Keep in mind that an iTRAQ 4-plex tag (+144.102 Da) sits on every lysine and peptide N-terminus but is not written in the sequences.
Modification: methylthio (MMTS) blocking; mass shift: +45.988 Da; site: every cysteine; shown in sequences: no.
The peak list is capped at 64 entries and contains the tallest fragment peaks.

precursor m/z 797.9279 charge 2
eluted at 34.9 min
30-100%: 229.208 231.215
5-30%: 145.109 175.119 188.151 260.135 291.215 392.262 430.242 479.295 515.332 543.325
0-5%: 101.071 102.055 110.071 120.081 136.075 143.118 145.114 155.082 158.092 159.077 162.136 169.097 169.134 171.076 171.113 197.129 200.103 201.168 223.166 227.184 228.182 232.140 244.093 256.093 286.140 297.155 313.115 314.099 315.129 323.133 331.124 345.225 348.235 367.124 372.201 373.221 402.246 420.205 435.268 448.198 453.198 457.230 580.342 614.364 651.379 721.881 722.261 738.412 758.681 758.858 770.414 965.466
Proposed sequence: DLGLAQDSATSTK
Estimated confidence: confident
Modifications: only the fixed ones
Error: -2.6 ppm
Bond coverage: 11 of 12
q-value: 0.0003
Protein: 3-hydroxyisobutyrate dehydrogenase, mitochondrial (Hibadh, Q99L13)
Taxon: Mus musculus
Peak annotations:
260.14: b1
430.24: b3
291.22: y1
145.11: whole tag
392.26: y2
515.33: a4
479.30: y3
543.33: b4
580.34: y4
373.22: b2
345.23: a2
614.36: b5
738.41: y6
402.25: a3
315.13: int. AQD
101.07: imm Q
232.14: a1
331.12: int. QDS
651.38: y5
313.12: int. QDS-H2O

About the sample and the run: Biological source: Mus musculus. Recorded for this sample: strain: 129S1 background; material: striatal synaptosomes; itraq channels: wild type and Igf2 enhancer knockout striatum pools. Enzyme used for proteolysis: trypsin. The peptides were measured on Q Exactive.